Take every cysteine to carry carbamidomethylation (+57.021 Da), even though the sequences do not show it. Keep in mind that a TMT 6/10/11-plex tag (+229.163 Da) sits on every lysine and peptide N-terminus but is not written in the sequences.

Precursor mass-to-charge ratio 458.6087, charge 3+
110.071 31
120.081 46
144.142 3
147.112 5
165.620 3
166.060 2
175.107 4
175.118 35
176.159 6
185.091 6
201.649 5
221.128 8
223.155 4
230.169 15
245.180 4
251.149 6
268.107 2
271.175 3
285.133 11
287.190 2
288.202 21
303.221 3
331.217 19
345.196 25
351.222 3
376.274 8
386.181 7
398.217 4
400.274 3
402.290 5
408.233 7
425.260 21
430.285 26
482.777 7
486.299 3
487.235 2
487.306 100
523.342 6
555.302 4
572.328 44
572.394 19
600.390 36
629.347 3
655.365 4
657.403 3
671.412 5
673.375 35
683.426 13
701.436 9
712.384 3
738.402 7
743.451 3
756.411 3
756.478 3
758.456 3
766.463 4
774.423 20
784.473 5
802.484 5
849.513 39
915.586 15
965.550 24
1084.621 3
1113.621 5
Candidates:
1) TVGLTTFHLR: 0.99
Modifications: only the fixed ones
Molecular formula: C60[13C]4H105N16[15N]O16
Mass error: +0.9 ppm
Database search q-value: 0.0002
Source protein: RRM domain-containing protein (NEMVEDRAFT_v1g243314, A7S745)
Residues: 19-28
Neutral mass: 1372.804 Da
Residues whose order the peaks leave open: none
What each peak is:
110.071 31 immonium H
120.081 46 immonium F
144.142 3 none
147.112 5 none
165.620 3 none
166.060 2 none
175.107 4 none
175.118 35 y_1
176.159 6 none
185.091 6 none
201.649 5 none
221.128 8 none
223.155 4 HL-CO internal
230.169 15 tag ion
245.180 4 none
251.149 6 HL internal
268.107 2 none
271.175 3 y_2-NH3
285.133 11 FH internal
287.190 2 none
288.202 21 y_2
303.221 3 a_1
331.217 19 b_1
345.196 25 none
351.222 3 none
376.274 8 none
386.181 7 TFH internal
398.217 4 FHL internal
400.274 3 none
402.290 5 a_2
408.233 7 y_3-NH3
425.260 21 y_3
430.285 26 b_2
482.777 7 none
486.299 3 none
487.235 2 none
487.306 100 b_3
523.342 6 none
555.302 4 y_4-NH3
572.328 44 y_4
572.394 19 a_4
600.390 36 b_4
629.347 3 none
655.365 4 y_5-H2O
657.403 3 none
671.412 5 none
673.375 35 y_5
683.426 13 b_5-H2O
701.436 9 b_5
712.384 3 none
738.402 7 none
743.451 3 none
756.411 3 y_6-H2O
756.478 3 none
758.456 3 none
766.463 4 none
774.423 20 y_6
784.473 5 b_6-H2O
802.484 5 b_6
849.513 39 none
915.586 15 none
965.550 24 none
1084.621 3 none
1113.621 5 none

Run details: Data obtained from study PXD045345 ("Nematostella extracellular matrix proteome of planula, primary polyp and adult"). The origin of the sample is Nematostella vectensis. The proteins were cleaved with trypsin. Acquisition instrument: Q Exactive.